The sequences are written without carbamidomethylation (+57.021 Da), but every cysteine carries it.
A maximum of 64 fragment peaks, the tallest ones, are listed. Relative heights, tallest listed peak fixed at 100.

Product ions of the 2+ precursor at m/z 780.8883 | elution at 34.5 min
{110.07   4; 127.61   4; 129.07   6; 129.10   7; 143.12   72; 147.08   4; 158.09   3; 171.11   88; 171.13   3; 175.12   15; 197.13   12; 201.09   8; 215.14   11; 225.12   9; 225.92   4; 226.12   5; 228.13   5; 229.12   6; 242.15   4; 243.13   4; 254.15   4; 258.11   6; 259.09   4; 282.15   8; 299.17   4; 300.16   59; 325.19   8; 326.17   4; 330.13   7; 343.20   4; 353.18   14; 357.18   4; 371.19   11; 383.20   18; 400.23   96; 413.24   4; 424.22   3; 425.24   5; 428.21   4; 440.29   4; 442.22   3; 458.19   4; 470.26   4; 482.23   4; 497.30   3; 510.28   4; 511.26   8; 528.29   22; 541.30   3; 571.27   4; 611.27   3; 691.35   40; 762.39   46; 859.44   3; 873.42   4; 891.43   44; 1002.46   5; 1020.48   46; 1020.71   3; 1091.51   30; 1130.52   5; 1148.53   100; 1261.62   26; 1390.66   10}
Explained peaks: 129.07 int. GA; 143.12 a2; 158.09 y1-NH3; 171.11 b2; 175.12 y1; 201.09 int. EA; 215.14 int. EL-CO; 225.12 int. EL-H2O; 226.12 int. PGA; 229.12 int. VE; 242.15 int. LGA; 243.13 int. EL; 258.11 int. QE; 282.15 b3-H2O; 300.16 b3; 371.19 int. ELGA; 383.20 y4-NH3; 400.23 y4; 413.24 b4; 470.26 b5; 511.26 y5-H2O; 541.30 b6; 1002.46 y9-H2O; 1020.48 y9; 1091.51 y10; 1130.52 y11-H2O; 1148.53 y11; 1261.62 y12; 1390.66 y13
What it could be:
1. AVELGAQEAYEPGAR (confidence 50%)
2. AVELGAEQAYEPGAR (confidence 45%)
Two adjacent residues could be the other way round.
Observed mass: 1559.762 Da

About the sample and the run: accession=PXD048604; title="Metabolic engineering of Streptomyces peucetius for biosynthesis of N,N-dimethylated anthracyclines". Sample from Streptomyces peucetius subsp. caesius. Peptides were generated by digestion with trypsin. Peptides were fragmented with HCD and the spectra were recorded on Q Exactive HF.